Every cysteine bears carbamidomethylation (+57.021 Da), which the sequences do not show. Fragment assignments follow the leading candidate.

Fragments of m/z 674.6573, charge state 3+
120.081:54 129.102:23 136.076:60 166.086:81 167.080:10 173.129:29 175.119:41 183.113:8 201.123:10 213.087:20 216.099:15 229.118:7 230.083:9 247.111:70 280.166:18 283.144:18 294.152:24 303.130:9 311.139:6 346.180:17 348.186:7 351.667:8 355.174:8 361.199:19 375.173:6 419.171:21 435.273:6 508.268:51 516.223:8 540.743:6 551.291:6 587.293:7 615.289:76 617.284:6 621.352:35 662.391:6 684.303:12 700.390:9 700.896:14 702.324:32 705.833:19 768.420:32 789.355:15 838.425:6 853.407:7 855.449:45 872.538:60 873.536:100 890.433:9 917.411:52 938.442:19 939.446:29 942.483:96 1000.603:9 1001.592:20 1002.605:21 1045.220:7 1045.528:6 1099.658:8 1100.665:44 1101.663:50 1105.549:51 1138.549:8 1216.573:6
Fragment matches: y1 +R = 175.12 | y2 +W = 361.20 | y3 +F = 508.27 | y4 +L = 621.35 | y5 +F = 768.42 | y6 +S = 855.45 | y7 +S = 942.48 | y8 +Y = 1105.55 | b3 +M[Oxidation]RD = 419.17 | b4 +P = 516.22 | b5 +V = 615.29 | b6 +S = 702.32 | b6^2+ = 351.67 | b7 +S = 789.36 | b8 +Q = 917.41 | b9^2+ +Y = 540.74 | y6-17 = 838.43 | y9-17 = 1216.57 | b3-64 = 355.17 | b5-64 = 551.29 | a5 = 587.29 | internal-DP = 213.09 | internal-SQ = 216.10 | internal-SSQ = 303.13 | imm(F) = 120.08 | imm(Y) = 136.08
Possible identities:
1) M[Oxidation]RDPVSSQYSSFLFWR, probability 0.99
Modifications: oxidation on M1
Calculated monoisotopic mass: 2020.9465 Da
Share of listed intensity explained: 49%
Bond coverage: 13 of 15
From protein: Protein AF1q (MLLT11, Q13015)
Location: 1-16
Neutral mass: 2020.950 Da
Order taken from the database: M1-D3

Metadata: Sample organism: Homo sapiens. For digestion, trypsin was used. The fragments were produced by HCD.